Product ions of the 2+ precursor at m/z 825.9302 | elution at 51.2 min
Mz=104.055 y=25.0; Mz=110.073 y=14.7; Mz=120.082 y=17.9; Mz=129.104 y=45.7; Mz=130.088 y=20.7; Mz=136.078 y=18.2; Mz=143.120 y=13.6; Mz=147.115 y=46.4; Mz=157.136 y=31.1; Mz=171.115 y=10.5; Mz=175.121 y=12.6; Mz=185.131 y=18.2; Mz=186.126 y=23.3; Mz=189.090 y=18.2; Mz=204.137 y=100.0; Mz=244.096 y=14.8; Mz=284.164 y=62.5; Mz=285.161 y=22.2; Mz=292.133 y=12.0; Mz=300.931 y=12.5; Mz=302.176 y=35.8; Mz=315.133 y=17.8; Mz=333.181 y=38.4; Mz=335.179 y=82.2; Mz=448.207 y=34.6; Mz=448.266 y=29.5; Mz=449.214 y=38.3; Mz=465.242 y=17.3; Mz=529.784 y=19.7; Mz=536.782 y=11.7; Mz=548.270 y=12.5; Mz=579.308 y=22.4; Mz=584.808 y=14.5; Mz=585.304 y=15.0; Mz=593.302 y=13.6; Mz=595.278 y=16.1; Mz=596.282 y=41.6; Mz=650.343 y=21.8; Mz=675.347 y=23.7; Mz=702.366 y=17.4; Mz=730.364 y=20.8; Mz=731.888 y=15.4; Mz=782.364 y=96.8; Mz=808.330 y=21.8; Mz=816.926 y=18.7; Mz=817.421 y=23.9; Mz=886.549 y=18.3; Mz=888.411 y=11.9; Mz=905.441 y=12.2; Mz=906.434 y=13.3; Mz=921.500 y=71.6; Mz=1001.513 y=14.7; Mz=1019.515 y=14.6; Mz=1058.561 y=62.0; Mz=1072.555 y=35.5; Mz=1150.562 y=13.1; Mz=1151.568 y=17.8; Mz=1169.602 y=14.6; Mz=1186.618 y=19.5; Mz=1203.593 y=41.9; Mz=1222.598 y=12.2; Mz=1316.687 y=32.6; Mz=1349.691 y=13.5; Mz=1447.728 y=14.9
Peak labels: 147.115 [y1 +K] | 204.137 [y2 +G] | 335.179 [y3 +M] | 448.266 [y4 +L] | 579.308 [y5 +M] | 650.343 [y6 +A] | 921.500 [y9 +GTL] | 1058.561 [y10 +H] | 529.784 [y10++] | 1186.618 [y11 +Q] | 1349.691 [y12 +Y] | 675.347 [y12++] | 731.888 [y13++ +L] | 189.090 [b2 +TS] | 302.176 [b3 +L] | 465.242 [b4 +Y] | 593.302 [b5 +Q] | 730.364 [b6 +H] | 1001.513 [b9 +GTL] | 1072.555 [b10 +A] | 536.782 [b10++] | 1203.593 [b11 +M] | 1316.687 [b12 +L] | 1447.728 [b13 +M] | 129.104 [y1-H2O] | 130.088 [y1-NH3] | 186.126 [y2-H2O] | 1169.602 [y11-NH3] | 584.808 [y11-H2O++] | 585.304 [y11-NH3++] | 284.164 [b3-H2O] | 702.366 [a6] | 816.926 [parent-H2O++] | 817.421 [parent-NH3++] | 157.136 [internal LA-CO] | 185.131 [internal LA] | 292.133 [internal YQ] | 104.055 [immonium M] | 110.073 [immonium H] | 136.078 [immonium Y]
Possible sequences: {"TSLYQHGTLAMLMGK": "firm"}
Mods: none
Error: +11.4 ppm
Bonds covered: 11 of 14
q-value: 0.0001
Neutral mass: 1649.846 Da
Stretches of unproven order: T1-S2, G7-L9

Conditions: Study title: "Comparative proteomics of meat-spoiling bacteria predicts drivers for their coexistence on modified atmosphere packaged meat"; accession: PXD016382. Cleavage enzyme: trypsin. Mass spectrometer: Q Exactive HF-X. Fragmentation method: HCD.